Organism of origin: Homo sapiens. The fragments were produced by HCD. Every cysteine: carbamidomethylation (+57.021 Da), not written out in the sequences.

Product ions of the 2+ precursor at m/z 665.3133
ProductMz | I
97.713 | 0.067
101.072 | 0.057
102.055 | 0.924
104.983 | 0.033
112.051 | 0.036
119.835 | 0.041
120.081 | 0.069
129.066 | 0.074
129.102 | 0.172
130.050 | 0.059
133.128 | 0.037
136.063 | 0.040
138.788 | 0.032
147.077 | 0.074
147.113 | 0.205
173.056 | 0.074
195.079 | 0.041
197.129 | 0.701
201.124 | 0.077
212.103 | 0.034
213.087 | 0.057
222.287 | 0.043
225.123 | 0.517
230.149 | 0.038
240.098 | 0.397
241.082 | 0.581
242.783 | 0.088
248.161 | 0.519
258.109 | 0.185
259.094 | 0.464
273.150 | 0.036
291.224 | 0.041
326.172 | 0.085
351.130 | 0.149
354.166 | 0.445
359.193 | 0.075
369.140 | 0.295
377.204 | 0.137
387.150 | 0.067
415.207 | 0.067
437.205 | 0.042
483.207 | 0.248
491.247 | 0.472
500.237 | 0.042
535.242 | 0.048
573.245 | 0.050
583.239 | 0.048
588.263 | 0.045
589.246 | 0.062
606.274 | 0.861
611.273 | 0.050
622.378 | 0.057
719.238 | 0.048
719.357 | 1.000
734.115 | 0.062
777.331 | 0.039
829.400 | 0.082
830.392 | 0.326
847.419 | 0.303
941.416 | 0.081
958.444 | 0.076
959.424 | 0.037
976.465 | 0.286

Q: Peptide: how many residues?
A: The peptide is 11 residues long.

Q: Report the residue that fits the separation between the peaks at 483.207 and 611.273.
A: The peaks are 128.066 apart, matching glutamine (Q) with residue mass 128.059.

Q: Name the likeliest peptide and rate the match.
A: [Gln->pyro-Glu]-QLEEQLDNETK [firm, 99%]

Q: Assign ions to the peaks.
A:
mz,ion
101.07,Imm-Q
102.06,Imm-E
129.10,y1-H2O
147.11,y1
197.13,a2
225.12,b2
230.15,y2-H2O
240.10,internal EQ-H2O
241.08,internal EE-H2O
248.16,y2
258.11,internal EQ
259.09,internal EE
326.17,a3
354.17,b3
359.19,y3-H2O
369.14,internal EEQ-H2O
377.20,y3
387.15,internal EEQ
415.21,y7-H2O²⁺
483.21,b4
491.25,y4
500.24,internal LEEQ
588.26,y5-H2O
589.25,y5-NH3
606.27,y5
611.27,b5
719.36,y6
829.40,y7-H2O
830.39,y7-NH3
847.42,y7
958.44,y8-H2O
959.42,y8-NH3
976.47,y8

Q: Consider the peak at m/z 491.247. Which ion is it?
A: At m/z 491.247 the ion is y4, which denotes the last 4 residues (NETK), charge 1+.

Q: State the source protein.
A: Myosin-9 (MYH9, P35579), residues 1818 to 1828.

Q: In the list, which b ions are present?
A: b2, b3, b4 and b5.